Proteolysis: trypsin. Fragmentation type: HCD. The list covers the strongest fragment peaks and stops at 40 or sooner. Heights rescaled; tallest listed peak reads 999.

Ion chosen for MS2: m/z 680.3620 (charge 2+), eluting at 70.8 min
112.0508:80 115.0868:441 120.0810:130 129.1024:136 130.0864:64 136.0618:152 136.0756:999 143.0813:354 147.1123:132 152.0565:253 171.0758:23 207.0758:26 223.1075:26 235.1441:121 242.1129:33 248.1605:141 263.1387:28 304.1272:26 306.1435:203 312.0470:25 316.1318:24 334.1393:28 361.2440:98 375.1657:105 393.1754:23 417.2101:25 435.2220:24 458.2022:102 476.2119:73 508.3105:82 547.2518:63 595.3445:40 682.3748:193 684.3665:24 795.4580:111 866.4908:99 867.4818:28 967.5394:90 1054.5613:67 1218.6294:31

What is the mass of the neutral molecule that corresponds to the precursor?
Taking the proton mass 1.00728 off the m/z and then multiplying by 2 gives 1358.709 Da.

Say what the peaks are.
147.1123  y1
248.1605  y2
361.2440  y3
508.3105  y4
595.3445  y5
682.3748  y6
795.4580  y7
866.4908  y8
967.5394  y9
1054.5613  y10
143.0813  b1
306.1435  b2
393.1754  b3
129.1024  y1-H2O
130.0864  y1-NH3
375.1657  b3-H2O
476.2119  b4-H2O
547.2518  b5-H2O
115.0868  a1
435.2220  LSSF internal
120.0810  F immonium
136.0756  Y immonium

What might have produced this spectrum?
(carb)-VYSTALSSFLTK
Confidence: very high, 99%